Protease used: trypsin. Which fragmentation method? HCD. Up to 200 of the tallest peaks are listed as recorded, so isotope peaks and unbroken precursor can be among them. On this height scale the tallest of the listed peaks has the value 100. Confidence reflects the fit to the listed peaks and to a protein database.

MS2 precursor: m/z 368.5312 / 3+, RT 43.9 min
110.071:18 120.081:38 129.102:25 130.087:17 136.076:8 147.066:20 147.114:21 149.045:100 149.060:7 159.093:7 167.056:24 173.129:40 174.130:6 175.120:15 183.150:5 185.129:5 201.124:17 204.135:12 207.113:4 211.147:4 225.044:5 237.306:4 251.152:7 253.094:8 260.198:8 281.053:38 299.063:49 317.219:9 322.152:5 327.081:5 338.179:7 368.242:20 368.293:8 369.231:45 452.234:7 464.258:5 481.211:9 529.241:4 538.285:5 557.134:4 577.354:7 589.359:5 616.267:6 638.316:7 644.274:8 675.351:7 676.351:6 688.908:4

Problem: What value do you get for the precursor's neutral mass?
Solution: Taking the proton mass 1.00728 off the m/z and then multiplying by 3 gives 1102.572 Da.

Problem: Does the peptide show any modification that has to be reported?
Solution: No reportable modification.

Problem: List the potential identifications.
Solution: SLDLHDYIK (99%)

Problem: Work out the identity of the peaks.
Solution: 110.071 [immonium H]; 129.102 [y1-H2O]; 130.087 [y1-NH3]; 136.076 [immonium Y]; 147.114 [y1]; 173.129 [a2]; 174.130 [a2+i]; 201.124 [b2]; 260.198 [y2]; 338.179 [y5²⁺]; 452.234 [y7²⁺]; 529.241 [int. LHDY]; 538.285 [y4]; 675.351 [y5]

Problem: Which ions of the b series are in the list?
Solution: b2.

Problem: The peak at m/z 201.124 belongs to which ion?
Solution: m/z 201.124 is assigned as b2, that is, the first 2 residues (SL), charge 1+.

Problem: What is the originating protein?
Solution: Amino-acid acetyltransferase, mitochondrial (ARG2, P40360), residues 419 to 427.

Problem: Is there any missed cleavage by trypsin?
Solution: No site was missed.